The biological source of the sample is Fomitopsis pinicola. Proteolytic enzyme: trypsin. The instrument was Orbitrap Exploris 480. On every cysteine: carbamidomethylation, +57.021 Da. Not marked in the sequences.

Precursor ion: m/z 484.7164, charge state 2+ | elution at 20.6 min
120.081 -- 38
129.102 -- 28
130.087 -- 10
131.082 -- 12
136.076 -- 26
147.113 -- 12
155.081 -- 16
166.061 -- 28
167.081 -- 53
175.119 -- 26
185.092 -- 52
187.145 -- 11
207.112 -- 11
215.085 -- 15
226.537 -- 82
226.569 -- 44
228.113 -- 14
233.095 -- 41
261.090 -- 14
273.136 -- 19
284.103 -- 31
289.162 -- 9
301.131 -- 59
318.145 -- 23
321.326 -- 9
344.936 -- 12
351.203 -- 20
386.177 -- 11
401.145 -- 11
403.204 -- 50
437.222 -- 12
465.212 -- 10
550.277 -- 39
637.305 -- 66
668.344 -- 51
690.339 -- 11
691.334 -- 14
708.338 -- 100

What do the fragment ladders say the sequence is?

The 2+ precursor ion, m/z 484.7164, has neutral mass 967.418 Da.

Starting from water plus a proton (19.018), the y series reads from the C-terminus:
y1 175.119: +156.101 = R
y2 289.162: +114.043 = N
y3 403.204: +114.042 = N
y4 550.277: +147.073 = F
y5 637.305: +87.028 = S
y6 708.338: +71.033 = A
From the end of the y ladder to the whole peptide (MH+): 260.09 = a gap consistent with E + M

Together the steps give <260.09>ASFNNR, with each open stretch written as its mass.

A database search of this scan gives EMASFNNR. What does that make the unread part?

EM accounts for the 260.09 gap (calc. 260.083).
Whole peptide: calculated 967.418 Da, measured 967.418.

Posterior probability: 0.99
Identified fragments: 175.12 y1+ +R; 289.16 y2+ +N; 403.20 y3+ +N; 550.28 y4+ +F; 637.31 y5+ +S; 708.34 y6+ +A; 261.09 b2+ +EM; 386.18 y3-NH3+; 690.34 y6-H2O+; 401.15 b4-H2O+; 233.10 a2+; 120.08 immonium F